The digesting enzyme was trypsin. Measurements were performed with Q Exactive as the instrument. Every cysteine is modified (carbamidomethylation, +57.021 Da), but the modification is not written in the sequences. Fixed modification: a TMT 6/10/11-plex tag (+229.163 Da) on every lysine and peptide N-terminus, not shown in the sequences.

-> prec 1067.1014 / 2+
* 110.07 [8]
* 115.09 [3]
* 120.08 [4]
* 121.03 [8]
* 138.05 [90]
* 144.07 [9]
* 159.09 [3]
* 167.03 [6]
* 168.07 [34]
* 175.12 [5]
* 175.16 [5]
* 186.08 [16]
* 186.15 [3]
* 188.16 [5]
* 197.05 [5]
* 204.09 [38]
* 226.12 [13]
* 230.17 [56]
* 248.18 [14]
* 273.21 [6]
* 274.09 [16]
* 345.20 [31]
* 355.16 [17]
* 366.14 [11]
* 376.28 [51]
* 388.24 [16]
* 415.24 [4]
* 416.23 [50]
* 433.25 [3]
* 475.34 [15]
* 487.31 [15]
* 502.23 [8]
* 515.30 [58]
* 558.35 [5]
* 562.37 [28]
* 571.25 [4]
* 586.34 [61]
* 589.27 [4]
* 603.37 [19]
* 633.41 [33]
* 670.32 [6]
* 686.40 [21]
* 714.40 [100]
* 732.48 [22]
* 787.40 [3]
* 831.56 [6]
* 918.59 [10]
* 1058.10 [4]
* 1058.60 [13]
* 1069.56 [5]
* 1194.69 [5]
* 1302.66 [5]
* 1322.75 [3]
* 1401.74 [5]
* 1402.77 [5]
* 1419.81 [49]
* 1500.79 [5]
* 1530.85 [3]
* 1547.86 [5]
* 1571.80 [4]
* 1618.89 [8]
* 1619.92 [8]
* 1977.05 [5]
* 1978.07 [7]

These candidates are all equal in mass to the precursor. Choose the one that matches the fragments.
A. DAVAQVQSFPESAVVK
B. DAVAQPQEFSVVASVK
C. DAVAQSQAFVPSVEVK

Answer: B
Counting the matched b and y ions gives 12 for A, 19 for B and 10 for C.

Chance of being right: 0.99
Ions assigned:
ion	m/z
immonium F	120.08
QP internal	226.12
whole tag	230.17
b1	345.20
PQE internal	355.16
y1	376.28
a2	388.24
b2	416.23
y2	475.34
a3	487.31
PQEF internal	502.23
b3	515.30
y3	562.37
b4	586.34
y4	633.41
a5	686.40
b5	714.40
y5	732.48
y6	831.56
y7	918.59
precursor-H2O++	1058.10
precursor-NH3++	1058.60
y9	1194.69
b10	1302.66
y10	1322.75
y11-NH3	1402.77
y11	1419.81
b12	1500.79
y12-NH3	1530.85
y12	1547.86
y13	1618.89